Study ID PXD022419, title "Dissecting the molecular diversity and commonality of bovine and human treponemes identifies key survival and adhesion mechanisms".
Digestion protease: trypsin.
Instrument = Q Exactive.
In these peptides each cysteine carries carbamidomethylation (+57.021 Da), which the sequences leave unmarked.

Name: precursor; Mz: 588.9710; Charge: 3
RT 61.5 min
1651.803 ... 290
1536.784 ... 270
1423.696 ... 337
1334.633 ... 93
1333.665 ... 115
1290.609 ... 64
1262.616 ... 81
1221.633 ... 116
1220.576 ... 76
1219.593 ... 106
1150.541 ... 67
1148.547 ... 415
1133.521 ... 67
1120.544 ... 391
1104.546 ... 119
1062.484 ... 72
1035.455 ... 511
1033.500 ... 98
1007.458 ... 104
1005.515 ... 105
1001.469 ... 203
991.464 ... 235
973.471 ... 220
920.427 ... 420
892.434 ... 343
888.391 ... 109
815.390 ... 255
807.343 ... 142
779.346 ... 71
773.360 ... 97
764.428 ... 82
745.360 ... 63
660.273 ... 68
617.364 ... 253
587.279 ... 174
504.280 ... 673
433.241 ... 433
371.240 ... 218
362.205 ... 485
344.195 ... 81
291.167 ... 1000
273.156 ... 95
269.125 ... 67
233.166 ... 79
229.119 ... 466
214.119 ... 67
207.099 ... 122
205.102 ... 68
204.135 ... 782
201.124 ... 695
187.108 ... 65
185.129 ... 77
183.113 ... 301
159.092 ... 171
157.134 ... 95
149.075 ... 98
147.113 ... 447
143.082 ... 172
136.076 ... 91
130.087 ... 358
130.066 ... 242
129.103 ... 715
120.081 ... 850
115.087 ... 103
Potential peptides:
* IDISDRDWFIAAASGK (prob. 99%)
Chemical formula: C79H121N21O25
Theoretical neutral mass: 1763.8842 Da
Precursor mass error: +3.9 ppm
Share of listed intensity explained: 69%
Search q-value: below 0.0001
Precursor neutral mass: 1763.891 Da
Residues the ladder does not order: S4-D5, R6-D7
Peak annotations: 291.167 [y3]; 120.081 [immonium F]; 204.135 [y2]; 129.103 [y1-H2O]; 201.124 [a2]; 504.280 [y6]; 362.205 [y4]; 229.119 [b2]; 147.113 [y1]; 433.241 [y5]; 1148.547 [b9]; 1120.544 [a9]; 130.087 [y1-NH3]; 1423.696 [y13]; 1651.803 [y15]; 1536.784 [y14]; 815.390 [b7]; 617.364 [y7]; 973.471 [a8]; 1001.469 [b8]; 143.082 [int AA]; 159.092 [immonium W]; 1221.633 [y11]; 115.087 [int AA-CO]; 273.156 [y3-H2O]; 157.134 [int IA-CO]; 764.428 [y8]; 344.195 [y4-H2O]; 185.129 [int IA]; 214.119 [int AAA]; 187.108 [y2-NH3]